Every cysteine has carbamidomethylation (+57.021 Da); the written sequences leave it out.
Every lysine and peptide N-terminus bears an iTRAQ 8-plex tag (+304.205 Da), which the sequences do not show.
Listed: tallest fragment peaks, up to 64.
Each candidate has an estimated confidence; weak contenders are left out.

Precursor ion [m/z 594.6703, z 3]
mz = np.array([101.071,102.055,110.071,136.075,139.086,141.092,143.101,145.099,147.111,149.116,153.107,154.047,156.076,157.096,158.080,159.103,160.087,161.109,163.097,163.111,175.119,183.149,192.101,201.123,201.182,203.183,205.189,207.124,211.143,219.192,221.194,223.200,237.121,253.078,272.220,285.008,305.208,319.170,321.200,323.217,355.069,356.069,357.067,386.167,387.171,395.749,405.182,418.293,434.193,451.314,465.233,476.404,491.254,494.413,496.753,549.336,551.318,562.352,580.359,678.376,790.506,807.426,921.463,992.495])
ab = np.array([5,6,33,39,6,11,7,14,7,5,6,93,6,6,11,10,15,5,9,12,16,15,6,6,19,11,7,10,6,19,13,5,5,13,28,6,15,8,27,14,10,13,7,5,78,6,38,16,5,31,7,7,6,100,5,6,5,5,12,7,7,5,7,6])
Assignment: LMEENAPIEK (fairly high)
PTMs: only the fixed ones | Calculated monoisotopic mass: 1780.9854 Da | Error: +2.0 ppm | Explained intensity: 12% | Bond coverage: 8 of 9 | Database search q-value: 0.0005 | Organism: Penaeus vannamei | Neutral mass: 1780.989 Da | Order taken from the database: P7-I8
What each peak is:
102.06	Imm-E
395.75	y4++
418.29	b1+
451.31	y1+
549.34	b2+
562.35	y2-H2O+
580.36	y2+
678.38	b3+
790.51	y4+
807.43	b4+
921.46	b5+
992.50	b6+

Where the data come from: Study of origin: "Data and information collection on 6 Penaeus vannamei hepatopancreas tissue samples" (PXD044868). The sample was obtained from Penaeus vannamei. Recorded for this sample: material: hepatopancreas; treatment: white spot syndrome virus infection; time: 12 h post infection. The sample was digested using trypsin. Spectra were acquired on Q Exactive HF.